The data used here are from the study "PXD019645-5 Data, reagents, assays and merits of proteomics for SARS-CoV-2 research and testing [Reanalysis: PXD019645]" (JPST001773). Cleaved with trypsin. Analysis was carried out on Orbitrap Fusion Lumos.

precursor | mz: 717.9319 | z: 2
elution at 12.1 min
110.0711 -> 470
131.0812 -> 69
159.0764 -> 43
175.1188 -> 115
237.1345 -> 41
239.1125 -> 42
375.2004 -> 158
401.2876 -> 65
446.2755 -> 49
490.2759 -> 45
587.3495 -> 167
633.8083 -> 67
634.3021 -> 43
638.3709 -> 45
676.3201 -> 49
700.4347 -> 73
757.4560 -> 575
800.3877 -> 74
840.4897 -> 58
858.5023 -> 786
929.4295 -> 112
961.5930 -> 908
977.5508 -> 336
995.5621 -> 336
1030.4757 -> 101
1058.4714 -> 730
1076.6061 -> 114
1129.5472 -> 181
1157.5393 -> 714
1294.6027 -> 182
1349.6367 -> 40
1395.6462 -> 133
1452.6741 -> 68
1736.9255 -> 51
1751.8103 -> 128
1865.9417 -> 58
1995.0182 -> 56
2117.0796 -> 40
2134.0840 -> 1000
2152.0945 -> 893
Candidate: AVFGVPLIVHVQR (prob. 90%)
Formula: C68H111N19O15
Error: -1.0 ppm
Explained intensity: 18%
Precursor neutral mass: 1433.849 Da
Peak assignments:
- y1, 175.1188
- y5, 638.3709
- y8, 961.5930
- b4, 375.2004
- imm. H, 110.0711